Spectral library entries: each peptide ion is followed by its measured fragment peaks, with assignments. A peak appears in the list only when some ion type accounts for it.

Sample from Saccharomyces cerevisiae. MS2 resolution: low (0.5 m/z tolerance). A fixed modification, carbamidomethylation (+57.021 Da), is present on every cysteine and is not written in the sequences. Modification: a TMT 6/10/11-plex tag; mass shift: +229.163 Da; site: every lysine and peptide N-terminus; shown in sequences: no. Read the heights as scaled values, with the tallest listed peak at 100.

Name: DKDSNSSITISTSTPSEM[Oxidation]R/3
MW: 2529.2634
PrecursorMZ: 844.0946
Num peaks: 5
409.48 19 b3^2
635.49 60 y5
653.58 79 b8^2
695.02 98 b9-H2O^2
703.92 100 b9^2
Match confidence: 0.99

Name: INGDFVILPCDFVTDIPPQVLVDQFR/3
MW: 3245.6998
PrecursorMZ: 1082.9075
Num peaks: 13
565.15 9 y4
599.71 34 y10^2 or b9^2
664.24 5 y5
777.39 11 y6
875.34 11 b6
911.10 8 b14^2
988.52 49 b7
989.53 26 b7 isotope
1101.52 90 y9
1102.59 75 y9 isotope
1198.58 100 y10
1236.35 19 y21^2
1527.77 5 y13
Match confidence: 0.99

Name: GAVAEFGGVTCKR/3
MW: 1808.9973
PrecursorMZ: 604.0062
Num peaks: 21
358.24 8 b2
402.67 5 b6^2
457.31 10 b3
475.19 6 y6^2
528.28 11 b4
559.78 6 b10^2
577.36 100 y8^2
598.17 20 prec-H2O^3
657.60 54 b5
675.29 4 y3-NH3
677.48 14 y10^2
726.83 14 y11^2
762.50 7 y12^2
776.43 16 y4-NH3
777.34 4 y4-NH3 isotope
793.53 6 y4
804.29 9 b6
818.35 15 b12^2
861.49 4 b7
918.43 11 b8
919.38 5 b8 isotope
Match confidence: 0.99

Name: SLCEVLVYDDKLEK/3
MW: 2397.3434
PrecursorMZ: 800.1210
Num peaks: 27
376.17 13 y1
488.51 100 y4^2
505.27 7 y2
546.20 64 y5^2
603.55 8 y6^2
618.40 11 y3
685.06 23 y7^2
719.30 17 b4
720.40 7 b4 isotope
734.67 13 y8^2
791.12 21 y9^2
794.44 6 prec-H2O^3
818.52 21 b5
819.52 7 b5 isotope
840.93 21 y10^2
890.85 6 b11^2
931.54 16 b6
932.49 9 b6 isotope
947.41 7 b12^2
985.34 15 y12^2
1030.57 13 b7
1031.60 6 b7 isotope
1308.58 13 b9
1309.57 13 b9 isotope
1368.71 5 y7
1369.72 5 y7 isotope
1423.61 14 b10
Match confidence: 0.99

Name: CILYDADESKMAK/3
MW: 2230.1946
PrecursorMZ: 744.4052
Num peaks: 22
362.26 5 a1
376.21 6 y1
390.11 15 b1
447.30 7 y2
503.26 15 b2
511.82 29 y5^2
576.39 100 y6^2
578.23 12 y3
616.32 16 b3
633.89 5 y7^2
669.47 100 y8^2
726.67 15 y9^2
808.76 28 y10^2
827.48 11 b10^2
865.12 28 y11^2
893.03 15 b11^2
921.65 30 y12^2
965.47 3 b6
1080.51 38 b7
1081.63 9 b7 isotope
1209.42 7 b8
1210.44 3 b8 isotope
Match confidence: 0.99